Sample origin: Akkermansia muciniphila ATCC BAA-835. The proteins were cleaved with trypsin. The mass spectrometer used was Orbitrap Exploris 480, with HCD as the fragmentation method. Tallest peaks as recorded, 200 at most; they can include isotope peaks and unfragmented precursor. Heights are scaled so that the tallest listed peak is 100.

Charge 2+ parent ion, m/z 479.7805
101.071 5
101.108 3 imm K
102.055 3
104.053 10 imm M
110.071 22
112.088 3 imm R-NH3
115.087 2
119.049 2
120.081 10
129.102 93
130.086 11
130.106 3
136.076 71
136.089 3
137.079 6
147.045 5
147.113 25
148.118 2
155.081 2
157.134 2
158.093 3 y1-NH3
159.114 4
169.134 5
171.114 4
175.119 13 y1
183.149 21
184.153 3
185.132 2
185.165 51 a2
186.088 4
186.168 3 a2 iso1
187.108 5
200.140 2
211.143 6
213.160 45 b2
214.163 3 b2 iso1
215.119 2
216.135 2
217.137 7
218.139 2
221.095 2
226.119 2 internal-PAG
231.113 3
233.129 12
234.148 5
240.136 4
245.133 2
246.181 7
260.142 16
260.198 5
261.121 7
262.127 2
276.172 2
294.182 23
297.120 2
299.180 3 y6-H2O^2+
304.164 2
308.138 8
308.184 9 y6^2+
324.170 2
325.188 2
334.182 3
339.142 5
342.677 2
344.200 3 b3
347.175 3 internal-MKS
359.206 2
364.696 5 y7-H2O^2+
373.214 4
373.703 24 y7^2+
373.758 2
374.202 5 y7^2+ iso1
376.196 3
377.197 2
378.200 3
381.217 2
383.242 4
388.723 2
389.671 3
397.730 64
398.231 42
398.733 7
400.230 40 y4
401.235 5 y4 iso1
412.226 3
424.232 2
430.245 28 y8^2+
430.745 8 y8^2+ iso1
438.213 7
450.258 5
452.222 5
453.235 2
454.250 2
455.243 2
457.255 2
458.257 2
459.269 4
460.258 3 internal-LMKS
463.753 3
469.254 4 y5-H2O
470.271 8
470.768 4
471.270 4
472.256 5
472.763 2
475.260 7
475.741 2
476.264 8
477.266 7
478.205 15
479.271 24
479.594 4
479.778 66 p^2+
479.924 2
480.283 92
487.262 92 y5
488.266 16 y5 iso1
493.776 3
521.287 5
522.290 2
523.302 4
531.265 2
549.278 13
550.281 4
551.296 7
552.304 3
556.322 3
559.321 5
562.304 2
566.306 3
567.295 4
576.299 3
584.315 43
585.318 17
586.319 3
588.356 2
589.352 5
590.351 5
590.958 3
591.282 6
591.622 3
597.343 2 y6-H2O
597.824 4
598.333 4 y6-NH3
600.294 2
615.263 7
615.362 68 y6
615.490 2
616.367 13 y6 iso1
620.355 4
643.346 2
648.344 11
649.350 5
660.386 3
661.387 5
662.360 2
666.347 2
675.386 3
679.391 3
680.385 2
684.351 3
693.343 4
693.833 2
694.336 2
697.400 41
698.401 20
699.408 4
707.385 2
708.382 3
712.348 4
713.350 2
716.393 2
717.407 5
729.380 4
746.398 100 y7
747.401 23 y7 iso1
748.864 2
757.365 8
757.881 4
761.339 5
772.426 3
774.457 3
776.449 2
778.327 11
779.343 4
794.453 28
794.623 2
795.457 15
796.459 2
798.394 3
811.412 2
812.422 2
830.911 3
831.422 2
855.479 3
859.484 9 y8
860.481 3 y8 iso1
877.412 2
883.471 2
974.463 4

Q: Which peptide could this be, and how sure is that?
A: VLMKSPAGR, confident, 99%

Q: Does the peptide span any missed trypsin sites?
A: n = 1; after K4.